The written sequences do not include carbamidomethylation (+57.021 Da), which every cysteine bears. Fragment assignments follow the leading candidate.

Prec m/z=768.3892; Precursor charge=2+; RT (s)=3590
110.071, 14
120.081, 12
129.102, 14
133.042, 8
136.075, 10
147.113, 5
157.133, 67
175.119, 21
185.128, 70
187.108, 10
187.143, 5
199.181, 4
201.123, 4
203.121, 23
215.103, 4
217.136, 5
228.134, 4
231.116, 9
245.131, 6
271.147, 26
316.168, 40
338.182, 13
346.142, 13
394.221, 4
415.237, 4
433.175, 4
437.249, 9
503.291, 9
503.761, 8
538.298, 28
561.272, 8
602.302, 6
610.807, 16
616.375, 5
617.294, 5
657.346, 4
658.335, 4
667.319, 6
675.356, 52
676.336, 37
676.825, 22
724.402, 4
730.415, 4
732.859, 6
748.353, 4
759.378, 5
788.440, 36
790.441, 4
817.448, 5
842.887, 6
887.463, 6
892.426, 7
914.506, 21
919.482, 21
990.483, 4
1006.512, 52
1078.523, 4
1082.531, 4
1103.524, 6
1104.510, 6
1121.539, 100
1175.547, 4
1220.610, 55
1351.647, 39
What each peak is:
mz,ion
175.119,y1 +R
338.182,y2 +Y
437.249,y3 +V
538.298,y4 +T
675.356,y5 +H
788.440,y6 +L
919.482,y7 +M
1006.512,y8 +S
503.761,y8^2
1121.539,y9 +D
561.272,y9^2
1220.610,y10 +V
610.807,y10^2
1351.647,y11 +M
185.128,b2 +AI
316.168,b3 +M
415.237,b4 +V
617.294,b6 +DS
657.346,y5-H2O
658.335,y5-NH3
1103.524,y9-H2O
1104.510,y9-NH3
667.319,y11-H2O^2
157.133,a2
759.378,precursor-H2O^2
187.108,internal-VD-CO
201.123,internal-TV
203.121,internal-MV-CO
215.103,internal-VD
217.136,internal-IM-CO
231.116,internal-MV
245.131,internal-IM
346.142,internal-MVD
433.175,internal-MVDS
110.071,immonium H
136.075,immonium Y
Sequence: AIMVDSMLHTVYR 99%
Chemical formula: C67H110N18O19S2
Calculated mass: 1534.7636 Da
Share of listed intensity explained: 76%
Bonds covered: 11 of 12
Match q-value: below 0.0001
Protein: Ryanodine receptor 1 (Ryr1, E9PZQ0)
Position in protein: 2577-2589

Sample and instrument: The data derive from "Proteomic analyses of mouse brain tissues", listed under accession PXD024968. Sample origin: Mus musculus. Peptides were produced with trypsin as the protease. How were the spectra acquired? On Q Exactive HF, using HCD.